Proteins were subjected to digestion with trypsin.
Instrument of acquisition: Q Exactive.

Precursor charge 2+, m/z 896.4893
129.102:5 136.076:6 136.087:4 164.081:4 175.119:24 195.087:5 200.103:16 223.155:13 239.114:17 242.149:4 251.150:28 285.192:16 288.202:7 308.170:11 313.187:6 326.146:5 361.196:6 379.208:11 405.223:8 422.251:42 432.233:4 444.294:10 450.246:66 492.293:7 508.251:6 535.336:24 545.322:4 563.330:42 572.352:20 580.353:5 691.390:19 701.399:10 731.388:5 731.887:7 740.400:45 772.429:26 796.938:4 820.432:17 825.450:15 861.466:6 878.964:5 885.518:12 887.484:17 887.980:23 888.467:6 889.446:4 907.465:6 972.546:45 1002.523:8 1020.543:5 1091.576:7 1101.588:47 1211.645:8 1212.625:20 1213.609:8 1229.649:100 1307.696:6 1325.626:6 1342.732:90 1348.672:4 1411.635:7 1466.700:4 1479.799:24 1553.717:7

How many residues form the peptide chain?
Number of residues: 17.

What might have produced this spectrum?
AAGLHLQESIAEQGVLR (high)

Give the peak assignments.
  1229.649 y11
  1342.732 y12
  450.246 b5
  1101.588 y10
  740.400 y13++
  972.546 y9
  563.330 b6
  422.251 a5
  251.150 int(LH)
  772.429 y7
  1479.799 y13
  535.336 a6
  175.119 y1
  887.980 precursor-NH3++
  1212.625 y11-NH3
  572.352 y5
  691.390 b7
  887.484 precursor-H2O++
  820.432 b8
  285.192 a4
  200.103 b3
  825.450 y15++
  223.155 int(LH-CO)
  885.518 y8
  308.170 int(GLH)
  379.208 int(HLQ)
  701.399 y6
  444.294 y4
  1211.645 y11-H2O
  492.293 int(LHLQ)
  288.202 y2
  1091.576 b11
  731.887 y13-NH3++
  313.187 b4
  508.251 int(HLQE)
  907.465 b9
  731.388 y13-H2O++
  1020.543 b10
  796.938 y14++
  242.149 int(LQ)
  432.233 b5-H2O
  1348.672 b13
  545.322 b6-H2O
  889.446 b9-H2O

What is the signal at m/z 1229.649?
The peak at m/z 1229.649 comes from y11, that is, the last 11 residues (QESIAEQGVLR), charge 1+.

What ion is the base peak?
m/z 1229.649 is labelled y11, which refers to the last 11 residues (QESIAEQGVLR), charge 1+.

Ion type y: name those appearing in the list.
y1, y2, y4, y5, y6, y7, y8, y9, y10, y11, y12, y13, y14 and y15.

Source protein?
Succinate dehydrogenase flavoprotein subunit (sdhA, Q8ZQU3, Salmonella typhimurium), residues 414 to 430 (shared; other genes: 6).